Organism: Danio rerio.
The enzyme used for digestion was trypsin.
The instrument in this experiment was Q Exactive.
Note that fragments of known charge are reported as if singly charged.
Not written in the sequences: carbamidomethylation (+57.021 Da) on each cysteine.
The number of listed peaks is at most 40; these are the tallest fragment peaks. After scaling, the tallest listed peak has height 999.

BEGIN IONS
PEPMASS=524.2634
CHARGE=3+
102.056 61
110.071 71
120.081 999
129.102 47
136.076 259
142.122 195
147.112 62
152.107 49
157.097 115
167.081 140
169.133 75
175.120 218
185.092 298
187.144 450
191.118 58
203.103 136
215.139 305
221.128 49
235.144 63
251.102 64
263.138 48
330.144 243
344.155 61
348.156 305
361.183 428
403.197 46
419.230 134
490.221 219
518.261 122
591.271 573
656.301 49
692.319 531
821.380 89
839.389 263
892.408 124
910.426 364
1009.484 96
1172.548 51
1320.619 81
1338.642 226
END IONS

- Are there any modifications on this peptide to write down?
  Nope.

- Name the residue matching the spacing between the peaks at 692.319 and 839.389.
  Taking the difference yields 147.070, in agreement with phenylalanine (F), residue mass 147.068.

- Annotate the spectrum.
    175.120 y1
  361.183 y3
  490.221 y4
  591.271 y5
  692.319 y6
  839.389 y7
  910.426 y8
  1009.484 y9
  1172.548 y10
  215.139 b2
  344.155 y3-NH3
  821.380 y7-H2O
  892.408 y8-H2O
  1338.642 y12-H2O
  187.144 a2
  518.261 prec-H2O(3+)
  157.097 int. PS-CO
  167.081 int. PS-H2O
  185.092 int. PS
  203.103 int. TT
  235.144 int. YV-CO
  251.102 int. SY
  263.138 int. YV
  330.144 int. PSY-H2O
  348.156 int. PSY
  419.230 int. VAFT
  102.056 imm. E
  120.081 imm. F
  136.076 imm. Y

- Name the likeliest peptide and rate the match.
  ITPSYVAFTTEGER (99%)

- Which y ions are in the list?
  y1, y3, y4, y5, y6, y7, y8, y9 and y10.

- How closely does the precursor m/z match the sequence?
  With a calculated m/z of 524.2631, the error comes to +0.6 ppm.

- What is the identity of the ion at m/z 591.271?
  The peak at m/z 591.271 comes from y5, that is, the last 5 residues (TEGER), charge 1+.

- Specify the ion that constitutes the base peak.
  You are looking at imm. F at m/z 120.081, which corresponds to the immonium ion of phenylalanine.